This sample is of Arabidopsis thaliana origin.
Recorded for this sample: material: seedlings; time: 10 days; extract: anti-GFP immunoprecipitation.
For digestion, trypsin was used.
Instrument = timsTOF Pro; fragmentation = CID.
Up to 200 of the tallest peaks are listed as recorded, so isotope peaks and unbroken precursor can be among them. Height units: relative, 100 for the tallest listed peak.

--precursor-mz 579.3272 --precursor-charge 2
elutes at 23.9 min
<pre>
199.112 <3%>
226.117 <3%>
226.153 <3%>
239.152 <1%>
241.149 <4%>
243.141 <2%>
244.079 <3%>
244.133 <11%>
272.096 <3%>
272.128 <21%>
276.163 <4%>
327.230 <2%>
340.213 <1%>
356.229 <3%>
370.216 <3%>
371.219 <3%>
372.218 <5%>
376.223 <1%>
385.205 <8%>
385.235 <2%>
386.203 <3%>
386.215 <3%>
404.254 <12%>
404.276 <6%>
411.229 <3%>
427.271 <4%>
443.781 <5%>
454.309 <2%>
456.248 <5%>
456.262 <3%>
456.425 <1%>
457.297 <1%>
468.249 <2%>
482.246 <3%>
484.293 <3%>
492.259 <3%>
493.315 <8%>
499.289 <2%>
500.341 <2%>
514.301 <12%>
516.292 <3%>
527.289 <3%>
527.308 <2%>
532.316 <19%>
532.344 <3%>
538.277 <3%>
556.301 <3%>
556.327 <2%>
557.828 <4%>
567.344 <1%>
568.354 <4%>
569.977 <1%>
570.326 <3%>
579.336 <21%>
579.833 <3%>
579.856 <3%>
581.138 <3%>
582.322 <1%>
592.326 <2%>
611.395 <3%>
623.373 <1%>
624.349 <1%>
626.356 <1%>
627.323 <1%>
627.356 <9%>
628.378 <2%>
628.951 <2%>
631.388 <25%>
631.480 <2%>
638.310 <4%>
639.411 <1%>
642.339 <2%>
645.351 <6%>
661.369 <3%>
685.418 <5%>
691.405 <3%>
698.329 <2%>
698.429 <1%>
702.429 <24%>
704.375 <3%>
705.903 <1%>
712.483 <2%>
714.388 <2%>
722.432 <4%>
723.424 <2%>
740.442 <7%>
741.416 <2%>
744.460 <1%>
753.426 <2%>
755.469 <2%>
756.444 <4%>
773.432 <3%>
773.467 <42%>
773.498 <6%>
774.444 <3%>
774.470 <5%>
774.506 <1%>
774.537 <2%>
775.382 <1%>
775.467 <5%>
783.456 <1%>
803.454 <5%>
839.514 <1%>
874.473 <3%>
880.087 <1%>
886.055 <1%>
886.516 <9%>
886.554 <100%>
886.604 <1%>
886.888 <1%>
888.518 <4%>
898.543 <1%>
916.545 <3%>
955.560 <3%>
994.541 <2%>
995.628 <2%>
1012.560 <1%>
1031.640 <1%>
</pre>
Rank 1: (cam)-DVIAAVQKEK, 80%; or D(cam)VIAAVQKEK, 10%
Measured neutral mass: 1156.640 Da
What each peak is, assuming the first: 244.13 a2; 272.13 b2; 276.16 y2; 370.22 int AAVQ; 385.21 b3; 404.25 y3; 427.27 int AVQK; 443.78 y8++; 456.25 b4; 484.29 y9-H2O++; 493.32 y9++; 514.30 y4-H2O; 527.29 b5; 532.32 y4; 570.33 prec-H2O++; 579.34 prec++; 579.83 prec++ M+1; 626.36 b6; 631.39 y5; 702.43 y6; 756.44 y7-NH3; 773.47 y7; 774.47 y7 M+1; 886.55 y8; 994.54 b9-NH3